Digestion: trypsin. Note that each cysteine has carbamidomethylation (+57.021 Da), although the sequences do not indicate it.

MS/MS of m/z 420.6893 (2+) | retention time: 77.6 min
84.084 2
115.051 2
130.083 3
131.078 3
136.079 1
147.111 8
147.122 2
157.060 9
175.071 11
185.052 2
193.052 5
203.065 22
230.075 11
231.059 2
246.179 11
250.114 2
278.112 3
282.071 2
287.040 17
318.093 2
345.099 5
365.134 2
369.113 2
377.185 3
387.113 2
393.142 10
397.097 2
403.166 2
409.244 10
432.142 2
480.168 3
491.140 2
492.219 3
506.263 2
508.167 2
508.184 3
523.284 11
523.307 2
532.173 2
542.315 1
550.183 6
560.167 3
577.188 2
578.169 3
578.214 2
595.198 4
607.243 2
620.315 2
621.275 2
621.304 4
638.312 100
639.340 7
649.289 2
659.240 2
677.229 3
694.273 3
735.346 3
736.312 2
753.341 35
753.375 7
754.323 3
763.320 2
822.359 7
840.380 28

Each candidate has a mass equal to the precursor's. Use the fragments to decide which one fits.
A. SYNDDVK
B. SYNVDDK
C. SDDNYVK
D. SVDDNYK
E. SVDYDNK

SDDNYVK, labeled C. The matched b and y ions number 6 for A, 3 for B, 10 for C, 3 for D and 3 for E.

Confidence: 0.99
Peak annotations: y1 147.111, y2 246.179, y3 409.244, y4 523.284, y5 638.312, y6 753.341, b2 203.065, b3 318.093, b5 595.198, b6 694.273, y4-NH3 506.263, y6-NH3 736.312, b2-H2O 185.052, b5-H2O 577.188, b5-NH3 578.169, b6-NH3 677.229, a2 175.071, DN internal 230.075, DD internal 231.059, NY internal 278.112, DNY internal 393.142, DDNY internal 508.167